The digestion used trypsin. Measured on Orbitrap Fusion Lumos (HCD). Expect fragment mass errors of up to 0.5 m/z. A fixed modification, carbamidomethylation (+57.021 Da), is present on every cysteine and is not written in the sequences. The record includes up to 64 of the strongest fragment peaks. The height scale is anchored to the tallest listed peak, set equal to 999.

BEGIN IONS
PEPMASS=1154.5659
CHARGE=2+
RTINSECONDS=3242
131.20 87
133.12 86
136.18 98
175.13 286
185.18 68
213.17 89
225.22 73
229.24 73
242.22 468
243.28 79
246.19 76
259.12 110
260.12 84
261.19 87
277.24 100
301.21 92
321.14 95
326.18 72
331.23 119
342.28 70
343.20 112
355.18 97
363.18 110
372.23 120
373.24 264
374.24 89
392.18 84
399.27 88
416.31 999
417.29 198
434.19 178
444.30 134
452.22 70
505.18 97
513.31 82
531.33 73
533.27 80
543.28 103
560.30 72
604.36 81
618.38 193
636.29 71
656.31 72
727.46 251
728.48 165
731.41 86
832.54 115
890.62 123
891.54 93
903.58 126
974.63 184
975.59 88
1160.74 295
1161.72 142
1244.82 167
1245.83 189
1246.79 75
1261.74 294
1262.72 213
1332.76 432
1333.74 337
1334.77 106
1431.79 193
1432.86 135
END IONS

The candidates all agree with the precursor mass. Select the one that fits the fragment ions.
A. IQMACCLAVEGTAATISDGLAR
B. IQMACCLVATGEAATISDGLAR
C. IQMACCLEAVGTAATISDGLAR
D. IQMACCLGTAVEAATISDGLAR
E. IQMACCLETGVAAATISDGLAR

Pick B, IQMACCLVATGEAATISDGLAR. Match counts for b and y ions: 16 for A, 18 for B, 15 for C, 15 for D and 15 for E.

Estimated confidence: 90%
Fragment ions: 175.13 y1 | 225.22 b2-NH3 | 229.24 y2-NH3 | 242.22 b2 | 246.19 y2 | 342.28 y3-NH3 | 355.18 b3-H2O | 373.24 b3 | 374.24 b3 isotope | 399.27 y4-NH3 | 416.31 y4 | 417.29 y4 isotope | 444.30 b4 | 513.31 y5-H2O | 531.33 y5 | 604.36 b5 | 618.38 y6 | 731.41 y7 | 832.54 y8 | 903.58 y9 | 974.63 y10 | 975.59 y10 isotope | 1160.74 y12 | 1161.72 y12 isotope | 1261.74 y13 | 1262.72 y13 isotope | 1332.76 y14 | 1333.74 y14 isotope | 1431.79 y15 | 1432.86 y15 isotope